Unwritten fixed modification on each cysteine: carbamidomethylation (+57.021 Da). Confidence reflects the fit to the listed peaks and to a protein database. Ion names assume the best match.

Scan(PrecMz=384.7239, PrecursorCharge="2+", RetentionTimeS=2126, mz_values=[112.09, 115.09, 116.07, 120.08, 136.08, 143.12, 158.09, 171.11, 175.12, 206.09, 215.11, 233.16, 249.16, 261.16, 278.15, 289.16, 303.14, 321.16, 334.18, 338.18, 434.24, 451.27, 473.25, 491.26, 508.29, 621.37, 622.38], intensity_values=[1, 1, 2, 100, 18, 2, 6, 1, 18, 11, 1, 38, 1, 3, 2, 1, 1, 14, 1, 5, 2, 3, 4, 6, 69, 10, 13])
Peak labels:
- imm R-17, 112.09
- imm F, 120.08
- imm Y, 136.08
- internal-LG-28, 143.12
- y1-17, 158.09
- internal-LG, 171.11
- y1, 175.12
- a2, 233.16
- b2, 261.16
- y2-17, 321.16
- internal-GLY, 334.18
- y2, 338.18
- y3-17, 434.24
- y3, 451.27
- y4-17, 491.26
- y4, 508.29
- y5, 621.37
Best candidate: FLGLYR, probability 0.99
Modified residues: none | Calculated mass: 767.4330 Da | Share of listed intensity explained: 89% | Backbone bonds with an ion: 5 of 5 | Order not fixed by the main ion series: none

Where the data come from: Source species: Homo sapiens. Protein cleavage by trypsin. Fragmentation mode: HCD.